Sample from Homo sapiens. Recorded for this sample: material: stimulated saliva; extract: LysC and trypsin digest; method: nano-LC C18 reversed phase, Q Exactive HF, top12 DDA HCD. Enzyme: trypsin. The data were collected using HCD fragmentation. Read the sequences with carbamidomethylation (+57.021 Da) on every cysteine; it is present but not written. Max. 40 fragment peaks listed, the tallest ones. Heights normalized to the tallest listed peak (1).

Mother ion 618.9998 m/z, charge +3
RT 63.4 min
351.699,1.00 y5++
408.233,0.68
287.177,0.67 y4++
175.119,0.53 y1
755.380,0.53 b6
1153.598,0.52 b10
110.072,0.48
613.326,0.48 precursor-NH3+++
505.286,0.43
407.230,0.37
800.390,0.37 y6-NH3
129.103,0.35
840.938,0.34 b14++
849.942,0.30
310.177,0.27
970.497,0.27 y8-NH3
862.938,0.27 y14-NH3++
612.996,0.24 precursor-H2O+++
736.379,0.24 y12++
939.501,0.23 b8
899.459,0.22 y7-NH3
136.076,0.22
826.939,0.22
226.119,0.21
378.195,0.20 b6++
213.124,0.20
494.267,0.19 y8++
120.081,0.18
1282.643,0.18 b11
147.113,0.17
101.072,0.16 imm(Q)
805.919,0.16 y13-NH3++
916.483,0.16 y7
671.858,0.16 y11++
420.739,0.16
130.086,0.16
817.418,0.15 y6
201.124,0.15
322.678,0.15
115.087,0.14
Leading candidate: LNRQ(+0.98)NQIAVDEIRER, probability 80%; alternatively LNRQNQ(+0.98)IAVDEIRER, probability 10%; alternatively LN(+0.98)RQNQIAVDEIRER, probability 5%
Too few site-determining ions to place the modification firmly.
Protein: Myeloperoxidase (MPO, P05164)
Protein positions: 557-571
Taxon: Homo sapiens